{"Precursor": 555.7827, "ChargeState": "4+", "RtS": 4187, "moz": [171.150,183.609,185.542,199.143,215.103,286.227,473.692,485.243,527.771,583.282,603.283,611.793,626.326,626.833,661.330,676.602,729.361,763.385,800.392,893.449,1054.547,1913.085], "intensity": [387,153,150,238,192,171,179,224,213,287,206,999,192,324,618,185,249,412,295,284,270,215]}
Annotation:
  626.326 y6+
  763.385 y7+
  583.282 y11++
  611.793 y12++
  661.330 y13++
  485.243 b5+
  729.361 b7+
  800.392 b8+
  603.283 y12-NH3++
  171.150 VV-CO internal
  199.143 VV internal
  215.103 DV internal
Peptide: LNADAPFAVVGSSEVHDVAGHK (fairly confident)
Modifications: none
Precursor mass error: +2.1 ppm
Backbone bonds with an ion: 8 of 21
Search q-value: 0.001
Species: Ramazzottius varieornatus
Stretches of unproven order: L1-A5, P6-F7, S12-V15, D17-K22

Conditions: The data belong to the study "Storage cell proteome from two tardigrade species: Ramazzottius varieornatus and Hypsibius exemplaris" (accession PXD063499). Species in the dataset: Ramazzottius varieornatus and Hypsibius exemplaris. The sample: material: storage cells; treatment: starved 48 h. Protein digestion was performed with trypsin. Peptides were fragmented with HCD and the spectra were recorded on Orbitrap Exploris 480.